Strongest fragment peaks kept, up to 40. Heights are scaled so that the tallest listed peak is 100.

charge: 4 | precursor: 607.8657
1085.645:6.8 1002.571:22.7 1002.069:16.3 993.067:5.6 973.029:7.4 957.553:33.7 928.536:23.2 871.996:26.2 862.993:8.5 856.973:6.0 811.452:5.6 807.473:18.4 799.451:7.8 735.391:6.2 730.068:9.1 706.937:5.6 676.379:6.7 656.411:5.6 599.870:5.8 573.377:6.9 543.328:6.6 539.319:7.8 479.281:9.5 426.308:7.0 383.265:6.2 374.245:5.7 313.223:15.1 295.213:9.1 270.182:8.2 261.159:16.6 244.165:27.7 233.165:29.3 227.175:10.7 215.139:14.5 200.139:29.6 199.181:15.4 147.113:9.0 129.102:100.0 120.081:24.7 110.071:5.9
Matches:
1) AKILFLESNTLLKPAIHTYKK: very high, 99%
Modifications: none
Error: +3.4 ppm
Intensity explained: 81%
Backbone bonds with an ion: 14 of 20
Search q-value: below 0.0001
Protein: Transcriptional regulator, MarR family with acetyltransferase activity (Amuc_0834, B2UQD2)
Residues: 272-292
Organism: Akkermansia muciniphila
Residues whose order the peaks leave open: A1-K2, S8-N9, P14-I16, T18-K20
Annotation:
129.10	y1-H2O
957.55	y8
200.14	b2
872.00	y15^2+
120.08	imm(F)
928.54	y16^2+
1002.57	y17^2+ M+1
807.47	y14^2+
261.16	y4-H2O^2+
1002.07	y17^2+
199.18	int(IL-CO)
313.22	b3
215.14	int(TL)
227.18	int(IL)
479.28	y8^2+
295.21	b3-H2O
147.11	y1
862.99	y15-H2O^2+
539.32	y4
426.31	b4
573.38	b5
1085.65	y9
676.38	y5
543.33	y9^2+
110.07	imm(H)
599.87	y10^2+
374.25	int(ILF)
706.94	y12^2+
656.41	y11^2+
993.07	y17-H2O^2+

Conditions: This one is from Akkermansia muciniphila ATCC BAA-835. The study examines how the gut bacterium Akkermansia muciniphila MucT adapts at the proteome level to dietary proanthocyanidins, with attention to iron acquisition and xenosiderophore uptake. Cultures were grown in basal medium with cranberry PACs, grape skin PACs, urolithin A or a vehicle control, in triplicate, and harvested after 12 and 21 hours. Experimental condition: strain: MucT (ATCC BAA-835); material: cells; medium: basal medium; treatment: vehicle control; time: 12 h. The proteins were cleaved with trypsin. Instrument used: Orbitrap Exploris 480. Fragmentation used: HCD.